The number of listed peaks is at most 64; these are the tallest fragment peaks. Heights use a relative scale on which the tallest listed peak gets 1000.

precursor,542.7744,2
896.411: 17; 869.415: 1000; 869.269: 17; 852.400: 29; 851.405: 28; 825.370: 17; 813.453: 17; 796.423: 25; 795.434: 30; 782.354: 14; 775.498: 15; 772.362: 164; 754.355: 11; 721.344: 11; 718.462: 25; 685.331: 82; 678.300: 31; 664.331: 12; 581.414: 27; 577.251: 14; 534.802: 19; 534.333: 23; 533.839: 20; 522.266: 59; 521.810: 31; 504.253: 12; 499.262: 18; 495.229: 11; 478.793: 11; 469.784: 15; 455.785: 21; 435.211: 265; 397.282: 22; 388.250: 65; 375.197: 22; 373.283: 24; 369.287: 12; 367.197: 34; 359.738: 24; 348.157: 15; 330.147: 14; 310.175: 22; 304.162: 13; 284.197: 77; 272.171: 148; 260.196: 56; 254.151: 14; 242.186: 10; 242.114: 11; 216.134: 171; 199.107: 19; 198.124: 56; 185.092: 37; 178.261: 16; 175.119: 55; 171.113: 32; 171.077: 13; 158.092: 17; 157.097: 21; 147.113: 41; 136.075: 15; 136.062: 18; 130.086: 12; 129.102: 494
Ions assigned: 175.119 -> y1 | 304.162 -> y2 | 375.197 -> y3 | 522.266 -> y4 | 685.331 -> y5 | 772.362 -> y6 | 869.415 -> y7 | 435.211 -> y7²⁺ | 499.262 -> y8²⁺ | 216.134 -> b2 | 158.092 -> y1-NH3 | 504.253 -> y4-H2O | 754.355 -> y6-H2O | 851.405 -> y7-H2O | 198.124 -> b2-H2O | 199.107 -> b2-NH3 | 157.097 -> int. PS-CO | 185.092 -> int. PS | 330.147 -> int. PSY-H2O | 348.157 -> int. PSY | 136.075 -> immonium Y
Best hit: SKPSYFAER
Assignment confidence: 99%
Could also be: none
Share of listed intensity explained: 57%; Source protein: Annexin A4 (Anxa4, P97429); Stretches of unproven order: none

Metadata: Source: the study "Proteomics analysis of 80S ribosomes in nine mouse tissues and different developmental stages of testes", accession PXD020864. The sample under study is from Mus musculus. Recorded for this sample: material: kidney; time: adult; extract: 80S ribosome (monosome) proteins. The enzyme used for digestion was trypsin. MS/MS on Orbitrap Fusion Lumos, fragmentation by HCD.